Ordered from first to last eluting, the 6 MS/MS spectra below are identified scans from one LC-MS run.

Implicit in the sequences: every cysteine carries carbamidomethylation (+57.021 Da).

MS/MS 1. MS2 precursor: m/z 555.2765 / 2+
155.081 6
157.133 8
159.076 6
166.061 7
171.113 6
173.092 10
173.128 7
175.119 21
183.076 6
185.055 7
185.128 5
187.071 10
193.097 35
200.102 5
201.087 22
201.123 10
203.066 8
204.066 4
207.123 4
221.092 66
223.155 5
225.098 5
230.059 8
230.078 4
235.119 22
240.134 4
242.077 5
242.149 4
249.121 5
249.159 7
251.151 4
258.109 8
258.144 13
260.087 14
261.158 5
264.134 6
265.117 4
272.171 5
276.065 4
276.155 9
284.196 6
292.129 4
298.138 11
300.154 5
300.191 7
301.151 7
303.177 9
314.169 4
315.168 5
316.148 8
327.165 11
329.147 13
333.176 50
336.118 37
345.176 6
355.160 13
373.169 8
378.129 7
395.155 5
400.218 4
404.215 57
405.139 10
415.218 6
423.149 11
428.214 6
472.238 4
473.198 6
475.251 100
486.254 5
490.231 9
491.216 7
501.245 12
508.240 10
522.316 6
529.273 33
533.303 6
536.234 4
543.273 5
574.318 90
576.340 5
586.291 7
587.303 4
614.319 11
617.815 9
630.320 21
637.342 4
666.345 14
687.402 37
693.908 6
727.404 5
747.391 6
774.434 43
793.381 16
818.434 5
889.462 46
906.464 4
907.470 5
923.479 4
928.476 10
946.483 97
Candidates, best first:
1. YGDSLVAAGEK (confidence 0.99)
Mass error: -1.4 ppm
Order not shown by the fragments: E10-K11
Peak labels:
475.251: y5
946.483: y10
574.318: y6
221.092: b2
404.215: y4
333.176: y3
889.462: y9
774.434: y8
336.118: b3
687.402: y7
193.097: a2
260.087: int. GDS
329.147: int. AAGE
258.144: y2-H2O
423.149: b4
187.071: int. GE
508.240: a5
928.476: y10-H2O
405.139: b4-H2O
201.123: int. SL
276.155: y2
373.169: int. GDSL
258.109: int. AGE
203.066: int. DS
316.148: y3-NH3
300.191: int. SLV
173.128: int. SL-CO
185.055: int. DS-H2O
159.076: int. GE-CO
171.113: int. VA
415.218: int. DSLV
284.196: int. LVA
242.077: int. GDS-H2O
200.102: int. AAG
315.168: y3-H2O
395.155: a4
242.149: int. VAA
536.234: b5

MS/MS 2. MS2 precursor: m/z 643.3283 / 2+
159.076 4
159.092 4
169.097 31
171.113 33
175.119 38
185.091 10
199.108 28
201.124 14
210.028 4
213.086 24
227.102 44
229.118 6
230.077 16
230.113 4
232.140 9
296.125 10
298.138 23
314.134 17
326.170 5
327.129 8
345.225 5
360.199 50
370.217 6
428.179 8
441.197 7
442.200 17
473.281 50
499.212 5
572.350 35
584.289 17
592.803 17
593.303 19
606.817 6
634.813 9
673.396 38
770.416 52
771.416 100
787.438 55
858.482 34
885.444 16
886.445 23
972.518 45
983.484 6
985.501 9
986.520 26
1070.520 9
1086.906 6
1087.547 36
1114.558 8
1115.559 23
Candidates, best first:
1. TPDNANTVLGAGR (confidence 0.99)
Mass error: -0.1 ppm
Order not shown by the fragments: none
Peak labels:
787.438: y8
770.416: y8-NH3
473.281: y5
360.199: y4
972.518: y10
673.396: y7
175.119: y1
1087.547: y11
572.350: y6
858.482: y9
171.113: a2
199.108: b2
213.086: int. PD
593.303: y12(2+)+i
314.134: b3
584.289: y12-NH3(2+)
592.803: y12(2+)
230.077: int. DN
201.124: int. TV
296.125: b3-H2O
185.091: int. PD-CO
634.813: precursor-NH3(2+)
232.140: y2
1070.520: y11-NH3
327.129: int. PDN
428.179: b4
983.484: b10
499.212: b5

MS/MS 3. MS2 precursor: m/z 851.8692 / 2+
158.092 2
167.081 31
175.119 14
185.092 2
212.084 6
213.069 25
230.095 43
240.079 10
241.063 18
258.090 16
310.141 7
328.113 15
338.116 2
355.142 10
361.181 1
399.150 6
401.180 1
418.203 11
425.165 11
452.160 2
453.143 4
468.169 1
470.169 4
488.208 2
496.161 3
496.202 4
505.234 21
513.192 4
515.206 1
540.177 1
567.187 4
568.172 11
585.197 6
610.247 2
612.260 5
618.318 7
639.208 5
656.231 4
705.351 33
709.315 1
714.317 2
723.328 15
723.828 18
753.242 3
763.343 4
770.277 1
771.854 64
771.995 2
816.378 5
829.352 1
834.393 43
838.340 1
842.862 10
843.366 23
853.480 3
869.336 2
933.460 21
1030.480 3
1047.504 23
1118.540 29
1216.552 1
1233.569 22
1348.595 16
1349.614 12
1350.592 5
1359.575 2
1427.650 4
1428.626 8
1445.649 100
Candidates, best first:
1. CPPDDANVESLSGGER (confidence 0.99)
Mass error: -1.5 ppm
Order not shown by the fragments: G14-E15
Peak labels:
1445.649: y14
771.854: y15(2+)
834.393: y8
230.095: a2
705.351: y7
1118.540: y11
1047.504: y10
1233.569: y12
505.234: y5
933.460: y9
723.828: y14(2+)+i
1348.595: y13
258.090: b2
723.328: y14(2+)
328.113: int. PDD
175.119: y1
418.203: y4
425.165: int. PPDD
355.142: b3
240.079: b2-H2O
842.862: precursor-H2O(2+)
1428.626: y14-NH3
618.318: y6
310.141: int. PPD
399.150: int. PDDA
585.197: b5
816.378: y8-H2O
612.260: int. PDDANV
496.202: int. PPDDA
763.343: y15-NH3(2+)
470.169: b4
513.192: int. PDDAN
567.187: b5-H2O
656.231: b6
1030.480: y10-NH3
753.242: b7-NH3
488.208: y5-NH3
714.317: y14-H2O(2+)
452.160: b4-H2O
869.336: b8
610.247: int. PPDDAN
158.092: y1-NH3
1216.552: y12-NH3
401.180: y4-NH3
770.277: b7
361.181: y3

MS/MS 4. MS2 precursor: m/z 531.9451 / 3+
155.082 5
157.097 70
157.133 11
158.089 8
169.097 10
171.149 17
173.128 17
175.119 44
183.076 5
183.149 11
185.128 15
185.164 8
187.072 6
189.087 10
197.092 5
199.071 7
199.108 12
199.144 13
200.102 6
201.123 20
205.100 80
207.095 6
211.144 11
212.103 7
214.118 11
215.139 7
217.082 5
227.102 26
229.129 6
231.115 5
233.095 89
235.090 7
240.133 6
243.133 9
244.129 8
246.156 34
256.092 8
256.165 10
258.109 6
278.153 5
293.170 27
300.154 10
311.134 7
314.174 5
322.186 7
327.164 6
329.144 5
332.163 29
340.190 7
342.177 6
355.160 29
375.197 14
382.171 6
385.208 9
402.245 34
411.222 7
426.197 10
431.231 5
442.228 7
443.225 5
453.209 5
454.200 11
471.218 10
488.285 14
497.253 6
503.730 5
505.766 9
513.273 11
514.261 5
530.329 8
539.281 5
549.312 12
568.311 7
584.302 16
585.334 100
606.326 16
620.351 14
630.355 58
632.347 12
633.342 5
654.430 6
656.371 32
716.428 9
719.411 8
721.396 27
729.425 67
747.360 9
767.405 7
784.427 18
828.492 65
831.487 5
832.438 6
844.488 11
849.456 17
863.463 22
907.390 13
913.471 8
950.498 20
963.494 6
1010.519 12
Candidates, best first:
1. AAIEAGAPEQAPLEAR (confidence 0.99)
Mass error: -1.5 ppm
Order not shown by the fragments: A1-I3, A5-A7
Peak labels:
585.334: y5
175.119: y1
246.156: y2
656.371: y6
355.160: int. PEQ
293.170: y5(2+)
784.427: y7
584.302: b7
488.285: y4
375.197: y3
1010.519: y9
426.197: int. APEQ
256.165: b3
385.208: b4
505.766: y9(2+)
158.089: y1-NH3
913.471: y8
311.134: int. EQA-H2O
568.311: y5-NH3
411.222: int. APLE
767.405: y7-NH3
229.129: y2-NH3
258.109: int. EAG
200.102: int. AGA
497.253: y9-NH3(2+)
329.144: int. EQA
Further peaks fit a co-eluting peptide: TMVVVEGVAR/2 at m/z 530.80, with b2 233.095, b3 332.163, y4 402.245, b4 431.231, y6 630.355, y7 729.425, y8 828.492

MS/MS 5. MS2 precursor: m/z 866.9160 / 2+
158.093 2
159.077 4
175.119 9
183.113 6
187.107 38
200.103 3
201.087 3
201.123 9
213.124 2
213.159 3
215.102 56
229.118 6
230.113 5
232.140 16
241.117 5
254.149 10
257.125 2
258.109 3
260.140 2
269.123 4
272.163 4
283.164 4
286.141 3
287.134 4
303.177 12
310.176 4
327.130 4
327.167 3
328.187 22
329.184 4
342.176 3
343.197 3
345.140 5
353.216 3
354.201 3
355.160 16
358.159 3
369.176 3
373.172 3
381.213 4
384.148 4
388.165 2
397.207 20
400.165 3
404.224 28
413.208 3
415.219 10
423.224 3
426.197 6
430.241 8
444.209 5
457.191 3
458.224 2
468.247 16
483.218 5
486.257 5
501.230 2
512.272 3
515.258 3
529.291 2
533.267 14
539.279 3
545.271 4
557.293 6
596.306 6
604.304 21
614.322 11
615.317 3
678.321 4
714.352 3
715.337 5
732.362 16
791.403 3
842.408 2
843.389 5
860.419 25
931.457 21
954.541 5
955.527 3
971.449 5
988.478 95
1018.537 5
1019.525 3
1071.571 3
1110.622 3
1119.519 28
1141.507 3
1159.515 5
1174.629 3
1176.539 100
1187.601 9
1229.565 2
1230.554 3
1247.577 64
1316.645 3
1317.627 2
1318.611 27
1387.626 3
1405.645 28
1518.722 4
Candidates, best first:
1. DVLSAAGMGAQQAETAGR (confidence 0.99)
Mass error: -2.0 ppm
Order not shown by the fragments: D1-V2
Peak labels:
1176.539: y12
988.478: y10
1247.577: y13
215.102: b2
187.107: a2
1119.519: y11
1405.645: y15
404.224: y4
1318.611: y14
860.419: y8
328.187: b3
931.457: y9
604.304: y6
397.207: b4-H2O
232.140: y2
732.362: y7
468.247: b5-H2O
533.267: y5
303.177: y3
415.219: b4
201.123: int. LS
175.119: y1
557.293: b6
596.306: b7-H2O
183.113: int. LS-H2O
715.337: y7-NH3
843.389: y8-NH3
1159.515: y12-NH3
971.449: y10-NH3
230.113: int. SAA
486.257: b5
310.176: b3-H2O
159.077: int. SA
1518.722: y16
287.134: int. SAAG
1230.554: y13-NH3
213.159: int. VL
515.258: y5-H2O
714.352: y7-H2O
200.103: int. AQ
539.279: b6-H2O
373.172: int. AETA
1387.626: y15-H2O
343.197: int. LSAA
201.087: int. AE
842.408: y8-H2O
257.125: int. QQ
1229.565: y13-H2O
388.165: int. MGAQ
158.093: y1-NH3
Further peaks fit a co-eluting peptide: VEEAEGVNLITM[Oxidation]PGTR/2 at m/z 866.43, with b2 229.118, b3 358.159, y4 430.241, y6 678.321, y7 791.403, y9 1018.537, y11 1174.629

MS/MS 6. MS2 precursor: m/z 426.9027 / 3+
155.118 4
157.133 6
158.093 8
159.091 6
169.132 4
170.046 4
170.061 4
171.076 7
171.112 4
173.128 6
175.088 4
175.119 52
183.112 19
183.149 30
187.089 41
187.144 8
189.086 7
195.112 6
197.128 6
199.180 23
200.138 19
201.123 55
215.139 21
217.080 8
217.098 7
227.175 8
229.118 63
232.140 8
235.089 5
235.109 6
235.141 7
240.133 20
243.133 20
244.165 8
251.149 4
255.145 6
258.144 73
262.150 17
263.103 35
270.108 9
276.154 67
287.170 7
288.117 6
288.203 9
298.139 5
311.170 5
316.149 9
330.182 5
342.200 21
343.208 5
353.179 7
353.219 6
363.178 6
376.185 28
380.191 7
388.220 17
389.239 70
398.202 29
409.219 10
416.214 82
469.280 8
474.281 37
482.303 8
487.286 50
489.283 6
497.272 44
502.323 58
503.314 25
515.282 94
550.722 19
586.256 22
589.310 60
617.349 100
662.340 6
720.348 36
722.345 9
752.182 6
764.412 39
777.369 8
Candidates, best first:
1. KASEVFDLLEK (confidence 0.99)
Mass error: -0.3 ppm
Order not shown by the fragments: K1-A2, E10-K11
Peak labels:
617.349: y5
515.282: b5
416.214: b4
258.144: b5(2+)
389.239: y3
276.154: y2
229.118: int. EV
502.323: y4
201.123: int. EV-CO
487.286: a5
497.272: b5-H2O
764.412: y6
263.103: int. FD
398.202: b4-H2O
376.185: int. EVF
199.180: int. LL-CO
215.139: int. LE-CO
342.200: int. DLL
243.133: int. LE
183.112: b2-NH3
200.138: b2
388.220: a4
270.108: int. ASE-H2O
316.149: int. SEV
217.080: int. SE
777.369: b7
227.175: int. LL
380.191: b7-H2O(2+)
287.170: b3
189.086: int. SE-CO
288.117: int. ASE
662.340: b6
235.109: int. FD-CO
298.139: int. SEV-H2O

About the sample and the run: The study's record names Alteromonas macleodii and Ruegeria pomeroyi DSS-3. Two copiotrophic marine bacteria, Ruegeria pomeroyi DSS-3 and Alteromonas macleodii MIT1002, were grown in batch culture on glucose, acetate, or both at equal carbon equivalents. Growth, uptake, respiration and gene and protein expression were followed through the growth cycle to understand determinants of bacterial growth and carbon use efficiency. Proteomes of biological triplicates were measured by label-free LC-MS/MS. Sample conditions: strain: DSS-3; material: cells; medium: acetate. Proteins were subjected to digestion with trypsin. Instrument of acquisition: Orbitrap Fusion.